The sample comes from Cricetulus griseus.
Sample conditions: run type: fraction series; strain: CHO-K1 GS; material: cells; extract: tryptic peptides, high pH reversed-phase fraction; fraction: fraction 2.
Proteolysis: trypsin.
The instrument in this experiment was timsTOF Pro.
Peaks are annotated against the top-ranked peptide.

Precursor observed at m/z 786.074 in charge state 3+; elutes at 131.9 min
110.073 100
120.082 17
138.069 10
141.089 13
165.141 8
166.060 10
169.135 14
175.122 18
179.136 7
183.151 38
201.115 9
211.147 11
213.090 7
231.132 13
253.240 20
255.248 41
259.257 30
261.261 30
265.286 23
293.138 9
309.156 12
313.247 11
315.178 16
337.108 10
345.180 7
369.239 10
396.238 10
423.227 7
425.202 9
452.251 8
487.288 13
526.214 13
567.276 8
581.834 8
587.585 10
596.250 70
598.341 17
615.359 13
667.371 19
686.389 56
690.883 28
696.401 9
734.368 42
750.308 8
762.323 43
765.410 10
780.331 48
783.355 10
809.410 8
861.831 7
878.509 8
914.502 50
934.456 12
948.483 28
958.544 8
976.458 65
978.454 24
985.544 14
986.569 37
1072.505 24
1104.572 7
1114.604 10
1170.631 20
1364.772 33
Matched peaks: 175.122: y1 | 615.359: y5 | 686.389: y6 | 914.502: y8 | 985.544: y9 | 1170.631: y11 | 690.883: y13++ | 596.250: b5 | 780.331: b7 | 976.458: b9 | 598.341: y5-NH3 | 762.323: b7-H2O | 110.073: imm. H
Call: [+42.0106]-MDHVAPSPVPLGQAEVAQALQR
Assignment confidence: 0.90
Chemical formula: C102H166N30O32S
Matched intensity: 41%
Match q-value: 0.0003
Protein match: THO complex subunit 6 homolog (Thoc6, G3I021)
Position in protein: 1-22
Residues whose order the peaks leave open: M1-A5, P6-S7, P8-V9, P10-L11, G12-Q13, E15-V16, Q18-Q21